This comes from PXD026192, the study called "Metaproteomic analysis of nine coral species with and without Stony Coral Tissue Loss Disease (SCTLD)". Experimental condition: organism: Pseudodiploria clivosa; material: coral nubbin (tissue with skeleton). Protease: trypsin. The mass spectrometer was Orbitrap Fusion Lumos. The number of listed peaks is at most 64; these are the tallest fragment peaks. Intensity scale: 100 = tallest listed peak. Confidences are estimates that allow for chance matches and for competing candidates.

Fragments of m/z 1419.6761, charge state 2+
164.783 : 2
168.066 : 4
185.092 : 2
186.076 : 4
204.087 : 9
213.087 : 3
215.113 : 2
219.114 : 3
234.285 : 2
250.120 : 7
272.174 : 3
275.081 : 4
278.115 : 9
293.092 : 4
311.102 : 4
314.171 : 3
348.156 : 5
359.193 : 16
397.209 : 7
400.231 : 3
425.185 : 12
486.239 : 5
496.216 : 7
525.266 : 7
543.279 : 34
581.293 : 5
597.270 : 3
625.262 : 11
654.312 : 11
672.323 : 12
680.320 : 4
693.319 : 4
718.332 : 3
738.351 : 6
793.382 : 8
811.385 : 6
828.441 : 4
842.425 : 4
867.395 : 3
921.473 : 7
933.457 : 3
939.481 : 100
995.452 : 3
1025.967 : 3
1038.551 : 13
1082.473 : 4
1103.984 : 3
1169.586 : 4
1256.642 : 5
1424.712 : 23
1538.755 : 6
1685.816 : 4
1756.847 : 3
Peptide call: NYFAEIEQSAFNPASMVPGIEPSPDK (prob. 99%)
Modified residues: none; Calculated mass: 2837.3218 Da; Error: +5.6 ppm; Backbone bonds with an ion: 19 of 25; Neutral mass: 2837.338 Da; Residues whose order the peaks leave open: N1-Y2, P13-A14, G19-I20, P22-S23, P24-K26
Assigned peaks: 359.19 (y3) | 543.28 (y5) | 672.32 (y6) | 842.43 (y8) | 939.48 (y9) | 1038.55 (y10) | 1169.59 (y11) | 1256.64 (y12) | 1424.71 (y14) | 1538.76 (y15) | 1685.82 (y16) | 1756.85 (y17) | 278.12 (b2) | 425.19 (b3) | 496.22 (b4) | 625.26 (b5) | 738.35 (b6) | 867.40 (b7) | 995.45 (b8) | 1082.47 (b9) | 525.27 (y5-H2O) | 654.31 (y6-H2O) | 921.47 (y9-H2O) | 250.12 (a2) | 597.27 (a5) | 185.09 (internal PS) | 213.09 (internal PD) | 219.11 (internal FA) | 314.17 (internal AEI) | 348.16 (internal FAE) | 397.21 (internal PGIE) | 486.24 (internal PASMV) | 581.29 (internal PGIEPS)